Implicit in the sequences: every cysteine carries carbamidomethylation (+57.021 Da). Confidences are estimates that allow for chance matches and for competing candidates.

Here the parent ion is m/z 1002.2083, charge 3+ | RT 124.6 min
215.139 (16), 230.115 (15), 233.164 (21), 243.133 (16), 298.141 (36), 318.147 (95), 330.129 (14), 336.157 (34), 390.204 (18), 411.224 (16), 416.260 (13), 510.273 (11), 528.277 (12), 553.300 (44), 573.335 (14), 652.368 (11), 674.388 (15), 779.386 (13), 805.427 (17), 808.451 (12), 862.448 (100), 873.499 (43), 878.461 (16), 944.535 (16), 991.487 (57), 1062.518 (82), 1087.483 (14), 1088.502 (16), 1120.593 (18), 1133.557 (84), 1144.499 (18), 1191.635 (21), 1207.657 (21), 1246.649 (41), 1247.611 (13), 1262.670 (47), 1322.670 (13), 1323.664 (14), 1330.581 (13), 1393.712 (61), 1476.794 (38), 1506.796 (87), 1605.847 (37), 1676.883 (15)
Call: STFLELGVPAELAAVLADSGKTEAFAIQR
ID confidence: fairly high, 90%
Mass error: +3.8 ppm; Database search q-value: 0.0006; Neutral mass: 3003.603 Da
Explained peaks: int(PAE) at 298.141, b3-H2O at 318.147, b3 at 336.157, int(FLE) at 390.204, int(PAEL) at 411.224, y3 at 416.260, int(PAELAA) at 553.300, y10 at 1120.593, y11 at 1207.657, y12 at 1322.670, y12 M+1 at 1323.664, y13 at 1393.712, y14 at 1506.796, y15 at 1605.847, y16 at 1676.883
Likely interfering peptide: FIM[+15.9949]HGDGELAGWVDDVIAAEGMTADIVR, 3+, precursor 1002.15. Ions: y5 at 573.335, y6 at 674.388, y7 at 805.427, y8 at 862.448, y9 at 991.487, b10 at 1087.483, y11 at 1133.557, y12 at 1246.649, b12 at 1330.581

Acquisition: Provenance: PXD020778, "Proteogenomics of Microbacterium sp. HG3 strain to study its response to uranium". Derived from Microbacterium sp. The sample: strain: HG3. Protein digestion was performed with trypsin. The experiment used Q Exactive HF as its mass spectrometer.